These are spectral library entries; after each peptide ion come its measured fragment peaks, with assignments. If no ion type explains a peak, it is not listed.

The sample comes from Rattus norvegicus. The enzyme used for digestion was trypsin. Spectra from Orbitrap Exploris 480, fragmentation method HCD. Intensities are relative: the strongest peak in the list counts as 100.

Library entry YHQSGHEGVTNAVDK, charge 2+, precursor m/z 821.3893
129.1024/8 y1-H2O, 147.1127/15 y1, 262.1385/28 y2, 273.1348/11 a2, 301.1296/100 b2,
361.2044/8 y3, 429.1880/35 b3, 432.2480/10 y4, 516.2160/11 b4, 546.2853/11 y5,
605.7651/21 b11 2+, 641.2803/48 b12 2+, 647.3328/24 y6, 662.3177/9 y13-H2O 2+, 662.8063/11 y13-NH3 2+,
671.3249/13 y13 2+, 671.8232/15 y13 2+ iso1, 690.8162/12 b13 2+, 710.3081/9 b6, 739.8448/36 y14 2+,
748.3224/26 b14 2+, 803.4252/15 y8, 812.3783/12 prec-H2O 2+, 812.8801/39 prec-NH3 2+, 839.3420/11 b7,
932.4850/13 y9, 995.4385/10 b9, 1069.5287/12 y10, 1126.5369/17 y11, 1213.5797/33 y12,
1281.5552/12 b12, 1323.6097/11 y13-H2O, 1324.6257/20 y13-NH3, 1341.6481/37 y13, 1380.6377/16 b13
Reliability: almost certain, 99%

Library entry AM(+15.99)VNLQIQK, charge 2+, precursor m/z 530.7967
129.1022/37 y1-H2O, 130.0864/18 y1-NH3, 147.1128/44 y1, 155.0812/20 b2-CH4SO, 219.0798/71 b2,
257.1607/11 y2-H2O, 258.1436/18 y2-NH3, 275.1718/19 y2, 318.1480/10 b3, 356.1917/9 int. NLQ,
388.2555/21 y3, 455.2628/11 int. VNLQ, 498.7961/30 prec-CH4SO 2+, 516.3152/16 y4, 545.2761/8 b5,
629.3991/18 y5, 743.4408/58 y6, 842.5090/100 y7
Reliability: almost certain, 99%

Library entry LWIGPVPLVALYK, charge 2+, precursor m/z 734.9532
127.0865/2 int. GP-CO, 129.1018/4 y1-H2O, 136.0756/14 immonium Y, 143.1179/2 int. IG-CO, 147.1128/3 y1,
155.0814/3 int. GP, 157.1337/3 int. AL-CO, 159.0913/10 immonium W, 169.1334/6 int. PV-CO, 171.1131/2 int. IG,
185.1282/2 int. AL, 197.1279/4 int. PV, 211.1445/2 int. PL, 254.1498/3 int. GPV, 268.1657/2 int. IGP,
272.1759/46 a2, 300.1705/100 b2, 310.1750/3 y2, 310.2127/3 int. VPL, 357.1924/4 int. WIG,
367.2346/2 int. IGPV, 381.2518/4 int. PLVA, 402.2559/3 y7 2+, 413.2572/4 b3, 470.2769/6 b4,
500.3158/2 y9 2+, 577.3721/3 int. PVPLVA, 593.3704/4 y5, 657.3994/3 int. PLVALY, 803.5026/42 y7,
999.6251/30 y9, 1056.6451/78 y10, 1169.7308/52 y11
Reliability: almost certain, 99%